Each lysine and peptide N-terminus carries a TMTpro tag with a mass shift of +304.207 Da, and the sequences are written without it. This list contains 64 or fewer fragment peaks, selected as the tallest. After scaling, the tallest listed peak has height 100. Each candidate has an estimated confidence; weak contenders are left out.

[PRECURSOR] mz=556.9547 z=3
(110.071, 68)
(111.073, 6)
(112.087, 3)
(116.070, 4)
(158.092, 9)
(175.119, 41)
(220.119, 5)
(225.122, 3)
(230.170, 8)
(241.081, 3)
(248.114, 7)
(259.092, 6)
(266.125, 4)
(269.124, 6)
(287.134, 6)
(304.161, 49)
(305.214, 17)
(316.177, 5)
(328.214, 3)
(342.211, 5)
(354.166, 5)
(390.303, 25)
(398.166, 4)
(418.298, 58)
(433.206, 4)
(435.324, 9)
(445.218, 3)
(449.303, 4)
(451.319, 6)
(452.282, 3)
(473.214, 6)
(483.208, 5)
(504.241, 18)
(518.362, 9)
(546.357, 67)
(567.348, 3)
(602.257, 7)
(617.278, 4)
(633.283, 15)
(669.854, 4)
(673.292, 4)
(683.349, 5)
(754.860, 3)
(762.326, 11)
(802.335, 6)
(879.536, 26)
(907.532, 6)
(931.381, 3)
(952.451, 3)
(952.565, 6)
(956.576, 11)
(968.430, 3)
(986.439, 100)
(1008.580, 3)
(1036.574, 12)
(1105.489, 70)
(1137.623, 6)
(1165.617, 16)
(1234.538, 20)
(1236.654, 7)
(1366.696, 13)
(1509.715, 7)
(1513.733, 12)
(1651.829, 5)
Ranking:
1) IQHE[Dehydrated]LEEAEER - 45%
2) LQHE[Dehydrated]LEEAEER - 45%
Mass alone cannot separate the I and L versions.
Measured neutral mass: 1667.842 Da
Peak labels for the leading candidate: 175.12 y(1), 304.16 y(2), 433.21 y(3), 504.24 y(4), 633.28 y(5), 762.33 y(6), 986.44 y(8), 418.30 b(1), 546.36 b(2), 342.21 b(3)++, 907.53 b(5), 1036.57 b(6), 1165.62 b(7), 1236.65 b(8), 683.35 b(9)++, 158.09 y(1)-NH3, 287.13 y(2)-NH3, 968.43 y(8)-H2O, 1105.49 y(9)-H2O, 1234.54 y(10)-NH3, 617.28 y(10)-H2O++, 390.30 a(1), 518.36 a(2), 879.54 a(5), 1008.58 a(6), 1137.62 a(7), 225.12 E[Dehydrated]L internal, 241.08 EE-H2O internal, 259.09 EE internal, 266.13 QH internal, 354.17 E[Dehydrated]LE internal, 483.21 E[Dehydrated]LEE internal, 110.07 Imm-H, 112.09 Imm-R-NH3, 305.21 whole tag, 111.07 Imm-H isotope

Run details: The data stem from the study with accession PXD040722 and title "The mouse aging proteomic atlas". Taxonomy: Mus musculus. Recorded for this sample: strain: C57BL/6J; genotype: wild type; mixed in run: ages 6, 15, 24 and 30 months. Enzyme: trypsin. The peptides were measured on Orbitrap Fusion Lumos.